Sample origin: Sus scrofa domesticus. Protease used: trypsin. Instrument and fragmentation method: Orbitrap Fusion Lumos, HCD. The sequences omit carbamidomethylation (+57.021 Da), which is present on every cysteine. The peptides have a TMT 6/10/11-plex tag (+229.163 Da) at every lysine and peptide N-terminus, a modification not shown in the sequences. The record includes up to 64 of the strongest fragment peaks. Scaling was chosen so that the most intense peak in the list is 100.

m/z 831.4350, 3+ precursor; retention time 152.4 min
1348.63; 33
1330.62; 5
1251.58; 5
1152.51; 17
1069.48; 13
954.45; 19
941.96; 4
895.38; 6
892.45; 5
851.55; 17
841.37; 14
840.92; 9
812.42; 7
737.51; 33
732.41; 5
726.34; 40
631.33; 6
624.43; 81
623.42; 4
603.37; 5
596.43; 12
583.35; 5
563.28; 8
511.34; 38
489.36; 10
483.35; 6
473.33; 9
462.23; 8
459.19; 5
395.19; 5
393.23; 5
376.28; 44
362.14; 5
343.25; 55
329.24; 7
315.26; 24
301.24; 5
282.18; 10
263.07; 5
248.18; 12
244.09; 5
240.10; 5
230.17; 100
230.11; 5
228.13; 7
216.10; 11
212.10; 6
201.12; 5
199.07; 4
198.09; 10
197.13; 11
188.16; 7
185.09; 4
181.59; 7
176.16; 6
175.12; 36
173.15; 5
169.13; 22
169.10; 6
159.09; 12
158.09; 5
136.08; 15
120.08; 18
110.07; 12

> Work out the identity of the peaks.
175.12: y1 +R | 462.23: y4 +ATD | 563.28: y5 +T | 726.34: y6 +Y | 841.37: y7 +D | 954.45: y8 +L | 1069.48: y9 +D | 343.25: b1 +I | 511.34: b3 +PA | 624.43: b4 +L | 737.51: b5 +L | 851.55: b6 +N | 158.09: y1-NH3 | 1152.51: y10-CH4SO | 1251.58: y11-CH4SO | 1348.63: y12-CH4SO | 315.26: a1 | 483.35: a3 | 596.43: a4 | 169.10: int. PA | 169.13: int. PV-CO | 197.13: int. PV | 198.09: int. NT-H2O | 212.10: int. TQ-H2O | 216.10: int. NT | 228.13: int. LN | 230.11: int. TQ | 263.07: int. M[+15.9949]D | 282.18: int. PAL | 362.14: int. VM[+15.9949]D | 459.19: int. PVM[+15.9949]D | 136.08: immonium Y | 230.17: intact tag

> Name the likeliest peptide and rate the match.
IPALLNTQPVM[+15.9949]DLDYTATDR (high)

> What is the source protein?
Fatty acid synthase (A0A4X1U8L3), residues 1286 to 1305; it is shared, with other genes numbering 8.

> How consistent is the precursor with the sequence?
Theory gives m/z 831.4350; the error is then 0.0 ppm.